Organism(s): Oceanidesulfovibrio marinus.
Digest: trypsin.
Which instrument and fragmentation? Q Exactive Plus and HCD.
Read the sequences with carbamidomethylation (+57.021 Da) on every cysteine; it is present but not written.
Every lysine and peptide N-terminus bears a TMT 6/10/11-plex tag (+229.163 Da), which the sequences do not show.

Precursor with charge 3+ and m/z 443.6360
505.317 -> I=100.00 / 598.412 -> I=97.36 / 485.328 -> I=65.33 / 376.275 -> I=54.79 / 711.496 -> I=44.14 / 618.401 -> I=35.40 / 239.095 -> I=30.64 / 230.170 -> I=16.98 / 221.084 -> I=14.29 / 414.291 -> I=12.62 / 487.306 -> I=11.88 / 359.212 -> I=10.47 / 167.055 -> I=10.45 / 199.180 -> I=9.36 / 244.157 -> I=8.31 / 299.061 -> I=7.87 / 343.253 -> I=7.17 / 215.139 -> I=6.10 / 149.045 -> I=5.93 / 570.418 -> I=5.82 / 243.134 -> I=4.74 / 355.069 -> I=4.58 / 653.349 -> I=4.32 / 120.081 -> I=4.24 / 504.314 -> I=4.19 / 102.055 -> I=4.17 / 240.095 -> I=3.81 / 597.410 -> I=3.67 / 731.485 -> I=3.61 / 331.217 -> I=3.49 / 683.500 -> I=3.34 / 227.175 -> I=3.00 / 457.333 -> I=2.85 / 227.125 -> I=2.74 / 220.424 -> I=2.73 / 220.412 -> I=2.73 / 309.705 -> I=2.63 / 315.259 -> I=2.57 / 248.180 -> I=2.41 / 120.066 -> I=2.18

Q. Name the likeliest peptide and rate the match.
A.
  LAALLIEK | 99%

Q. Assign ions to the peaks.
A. 376.275 y1 | 505.317 y2 | 618.401 y3 | 309.705 y3²⁺ | 731.485 y4 | 343.253 b1 | 414.291 b2 | 485.328 b3 | 598.412 b4 | 711.496 b5 | 487.306 y2-H2O | 244.157 y2-H2O²⁺ | 315.259 a1 | 457.333 a3 | 570.418 a4 | 683.500 a5 | 199.180 internal LL-CO | 215.139 internal IE-CO | 227.175 internal LL | 243.134 internal IE | 102.055 Imm-E | 230.170 tag ion

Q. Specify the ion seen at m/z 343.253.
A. m/z 343.253 represents b1, namely the first residue (L), charge 1+.